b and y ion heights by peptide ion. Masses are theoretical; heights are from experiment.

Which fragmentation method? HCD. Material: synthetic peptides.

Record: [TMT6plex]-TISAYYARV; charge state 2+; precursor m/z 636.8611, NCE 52
• 118.086 — 20 = y1
• 274.187 — 80 = y2
• 331.218 — 689 = b1
• 345.224 — 30 = y3
• 444.302 — 360 = b2
• 508.288 — 30 = y4
• 531.334 — 999 = b3
• 602.371 — 689 = b4
• 671.351 — 10 = y5
• 742.388 — 10 = y6
• 765.434 — 140 = b5
• 829.420 — 30 = y7
• 999.535 — 20 = b7

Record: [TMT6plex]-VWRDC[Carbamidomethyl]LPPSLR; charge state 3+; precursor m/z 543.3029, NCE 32
• 175.119 — 769 = y1
• 285.174 — 300 = y5^2+
• 288.203 — 30 = y2
• 329.239 — 120 = b1
• 336.213 — 150 = b3^2+
• 393.727 — 549 = b4^2+
• 472.288 — 260 = y4
• 473.742 — 250 = b5^2+
• 530.284 — 549 = b6^2+
• 569.341 — 999 = y5
• 578.810 — 190 = b7^2+
• 627.337 — 30 = b8^2+
• 650.335 — 140 = y10^2+
• 670.853 — 839 = b9^2+
• 682.425 — 160 = y6
• 727.395 — 410 = b10^2+
• 786.446 — 40 = b4
• 842.455 — 190 = y7
• 957.482 — 90 = y8
• 1059.561 — 60 = b6
• 1340.698 — 30 = b9

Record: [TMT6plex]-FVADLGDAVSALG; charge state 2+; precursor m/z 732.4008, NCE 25
• 189.123 — 219 = y2
• 260.160 — 62 = y3
• 347.193 — 156 = y4
• 476.307 — 62 = b2
• 547.344 — 94 = b3
• 662.371 — 250 = b4
• 775.455 — 281 = b5
• 832.477 — 125 = b6
• 947.504 — 593 = b7
• 1018.541 — 999 = b8
• 1117.609 — 343 = b9
• 1204.641 — 125 = b10
• 1275.678 — 156 = b11

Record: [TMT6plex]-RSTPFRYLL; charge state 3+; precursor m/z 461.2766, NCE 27
• 132.102 — 999 = y1
• 193.639 — 529 = b1^2+
• 237.155 — 735 = b2^2+
• 245.186 — 382 = y2
• 287.679 — 617 = b3^2+
• 404.739 — 558 = y6^2+
• 408.249 — 353 = y3
• 409.740 — 235 = b5^2+
• 487.790 — 206 = b6^2+
• 564.350 — 118 = y4
• 625.864 — 147 = b8^2+
• 711.419 — 353 = y5
• 808.472 — 999 = y6
• 909.519 — 176 = y7
• 996.551 — 118 = y8

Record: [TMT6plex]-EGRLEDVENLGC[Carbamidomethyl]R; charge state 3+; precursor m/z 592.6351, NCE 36
• 175.119 — 180 = y1
• 286.671 — 140 = b3^2+
• 335.150 — 20 = y2
• 343.213 — 10 = b4^2+
• 359.213 — 60 = b1
• 392.171 — 150 = y3
• 407.735 — 180 = b5^2+
• 465.248 — 999 = b6^2+
• 505.255 — 90 = y4
• 514.782 — 110 = b7^2+
• 579.304 — 270 = b8^2+
• 619.298 — 280 = y5
• 636.325 — 519 = b9^2+
• 692.867 — 140 = b10^2+
• 709.346 — 210 = y12^2+
• 721.378 — 300 = b11^2+
• 748.341 — 230 = y6
• 801.393 — 110 = b12^2+
• 847.409 — 519 = y7
• 929.489 — 20 = b6
• 962.436 — 160 = y8
• 1091.479 — 50 = y9
• 1157.600 — 10 = b8
• 1204.563 — 60 = y10
• 1271.643 — 20 = b9
• 1441.748 — 10 = b11

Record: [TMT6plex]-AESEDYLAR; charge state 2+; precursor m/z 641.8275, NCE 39
• 175.119 — 769 = y1
• 246.156 — 90 = y2
• 301.207 — 190 = b1
• 359.240 — 60 = y3
• 430.250 — 210 = b2
• 517.282 — 80 = b3
• 522.303 — 929 = y4
• 637.330 — 130 = y5
• 646.325 — 150 = b4
• 761.352 — 999 = b5
• 766.373 — 20 = y6
• 853.405 — 120 = y7
• 924.415 — 340 = b6
• 982.448 — 60 = y8
• 1037.499 — 100 = b7
• 1108.536 — 70 = b8

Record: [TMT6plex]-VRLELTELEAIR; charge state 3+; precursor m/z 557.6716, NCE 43
• 175.119 — 999 = y1
• 243.174 — 270 = b2^2+
• 288.203 — 80 = y2
• 299.716 — 30 = b3^2+
• 329.239 — 120 = b1
• 359.240 — 490 = y3
• 364.237 — 420 = b4^2+
• 420.779 — 50 = b5^2+
• 471.303 — 130 = b6^2+
• 485.340 — 20 = b2
• 488.283 — 300 = y4
• 535.824 — 929 = b7^2+
• 592.366 — 440 = b8^2+
• 601.367 — 390 = y5
• 656.887 — 659 = b9^2+
• 671.888 — 30 = y11^2+
• 692.406 — 140 = b10^2+
• 727.466 — 40 = b4
• 730.409 — 220 = y6
• 748.948 — 60 = b11^2+
• 831.457 — 230 = y7
• 840.550 — 10 = b5
• 941.598 — 10 = b6
• 944.541 — 110 = y8
• 1070.641 — 100 = b7
• 1073.584 — 50 = y9
• 1183.725 — 20 = b8
• 1186.668 — 50 = y10
• 1312.767 — 40 = b9
• 1383.804 — 10 = b10

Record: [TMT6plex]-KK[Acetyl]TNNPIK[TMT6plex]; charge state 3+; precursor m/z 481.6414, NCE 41
• 264.689 — 40 = b2^2+
• 293.710 — 130 = y3^2+
• 315.213 — 50 = b3^2+
• 358.265 — 30 = b1
• 372.234 — 50 = b4^2+
• 376.276 — 999 = y1
• 489.360 — 350 = y2
• 528.371 — 230 = b2
• 586.413 — 639 = y3
• 629.418 — 40 = b3
• 700.456 — 40 = y4
• 743.461 — 110 = b4
• 857.504 — 40 = b5

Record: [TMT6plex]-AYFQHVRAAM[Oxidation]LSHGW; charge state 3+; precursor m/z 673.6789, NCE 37
• 205.097 — 415 = y1
• 262.119 — 538 = y2
• 301.207 — 415 = b1
• 399.178 — 645 = y3
• 438.732 — 277 = b5^2+
• 464.271 — 292 = b2
• 486.210 — 92 = y4
• 488.266 — 108 = b6^2+
• 566.317 — 323 = b7^2+
• 601.835 — 108 = b8^2+
• 611.339 — 277 = b3
• 637.354 — 784 = b9^2+
• 710.872 — 999 = b10^2+
• 739.398 — 461 = b4
• 767.414 — 415 = b11^2+
• 810.930 — 645 = b12^2+
• 876.457 — 92 = b5
• 975.525 — 77 = b6